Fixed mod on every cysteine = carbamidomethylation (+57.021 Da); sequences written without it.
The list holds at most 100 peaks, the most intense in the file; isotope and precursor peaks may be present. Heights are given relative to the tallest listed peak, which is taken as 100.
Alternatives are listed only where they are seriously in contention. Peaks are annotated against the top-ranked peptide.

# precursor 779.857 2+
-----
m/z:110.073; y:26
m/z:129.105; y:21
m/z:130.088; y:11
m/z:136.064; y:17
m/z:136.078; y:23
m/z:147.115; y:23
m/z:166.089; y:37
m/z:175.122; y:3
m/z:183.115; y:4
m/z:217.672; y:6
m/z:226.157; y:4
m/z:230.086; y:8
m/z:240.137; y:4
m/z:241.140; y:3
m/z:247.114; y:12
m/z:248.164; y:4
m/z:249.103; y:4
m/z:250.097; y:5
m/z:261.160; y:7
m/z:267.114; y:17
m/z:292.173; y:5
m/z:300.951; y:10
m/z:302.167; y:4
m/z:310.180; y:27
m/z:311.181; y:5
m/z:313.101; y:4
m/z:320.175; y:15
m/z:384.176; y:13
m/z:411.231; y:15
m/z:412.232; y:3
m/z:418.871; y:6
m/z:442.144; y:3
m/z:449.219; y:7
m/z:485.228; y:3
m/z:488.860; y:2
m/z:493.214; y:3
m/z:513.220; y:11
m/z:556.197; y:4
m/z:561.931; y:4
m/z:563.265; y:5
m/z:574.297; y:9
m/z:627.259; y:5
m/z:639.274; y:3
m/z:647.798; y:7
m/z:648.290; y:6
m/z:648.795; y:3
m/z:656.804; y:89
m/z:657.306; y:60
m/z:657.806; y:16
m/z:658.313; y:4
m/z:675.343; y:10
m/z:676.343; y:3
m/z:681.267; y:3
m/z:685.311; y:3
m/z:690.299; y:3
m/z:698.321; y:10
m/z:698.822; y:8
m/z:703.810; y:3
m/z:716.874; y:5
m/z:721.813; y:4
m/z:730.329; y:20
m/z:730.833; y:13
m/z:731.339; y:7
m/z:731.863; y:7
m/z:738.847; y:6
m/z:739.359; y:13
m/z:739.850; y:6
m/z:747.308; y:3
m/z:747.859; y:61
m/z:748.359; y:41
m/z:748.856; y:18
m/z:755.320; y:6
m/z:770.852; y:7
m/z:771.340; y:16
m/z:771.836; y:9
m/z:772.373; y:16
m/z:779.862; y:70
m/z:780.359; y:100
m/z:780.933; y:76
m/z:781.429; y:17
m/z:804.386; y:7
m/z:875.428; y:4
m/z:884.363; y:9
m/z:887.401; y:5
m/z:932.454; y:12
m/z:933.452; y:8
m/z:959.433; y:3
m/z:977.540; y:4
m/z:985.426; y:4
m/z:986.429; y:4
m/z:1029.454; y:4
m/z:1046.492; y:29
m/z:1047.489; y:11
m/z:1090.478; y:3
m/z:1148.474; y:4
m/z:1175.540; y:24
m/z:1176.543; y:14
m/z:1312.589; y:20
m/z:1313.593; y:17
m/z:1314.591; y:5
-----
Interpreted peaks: 110.073 [imm. H], 129.105 [y1-18], 130.088 [y1-17], 136.078 [imm. Y], 147.115 [y1], 183.115 [b2-64], 247.114 [b2], 249.103 [int HE-18], 267.114 [int HE], 310.180 [y2], 311.181 [y2+i], 320.175 [b3-64], 384.176 [b3], 411.231 [y3], 412.232 [y3+i], 449.219 [b4-64], 493.214 [b9^2], 513.220 [b4], 563.265 [b5-64], 574.297 [y4], 627.259 [b5], 647.798 [y11-18^2], 648.290 [y11-17^2], 648.795 [y11-17^2+i], 656.804 [y11^2], 657.306 [y11^2+i], 657.806 [y11^2+2i], 658.313 [y11^2+3i], 675.343 [y5], 676.343 [y5+i], 698.321 [y12-64^2], 698.822 [y12-64^2+i], 721.813 [y12-17^2], 730.329 [y12^2], 730.833 [y12^2+i], 731.339 [y12^2+2i], 747.859 [parent-64^2], 748.359 [parent-64^2+i], 748.856 [parent-64^2+2i], 755.320 [b7], 770.852 [parent-18^2], 771.340 [parent-17^2], 771.836 [parent-17^2+i], 779.862 [parent^2], 780.359 [parent^2+i], 804.386 [y6], 875.428 [y7], 884.363 [b8], 932.454 [y8], 933.452 [y8+i], 985.426 [b9], 986.429 [b9+i], 1029.454 [y9-17], 1046.492 [y9], 1047.489 [y9+i], 1148.474 [b10], 1175.540 [y10], 1176.543 [y10+i], 1312.589 [y11], 1313.593 [y11+i], 1314.591 [y11+2i]
Peptide: VM[+15.9949]HENGAETYTYK, probability 99%
Chemical formula: C67H99N17O24S
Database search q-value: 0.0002
Protein: Dihydrolipoyl dehydrogenase (lpdA, A0A1D2LH46)
Residues: 129-141
Species: Brochothrix thermosphacta
Observed mass: 1557.699 Da
Order taken from the database: none

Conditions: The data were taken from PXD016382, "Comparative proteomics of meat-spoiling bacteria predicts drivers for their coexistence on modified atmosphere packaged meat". The sample: material: bacterial cells; medium: meat simulation medium; time: exponential growth phase. Digest: trypsin. Mass spectrometer Q Exactive HF-X, fragmentation HCD.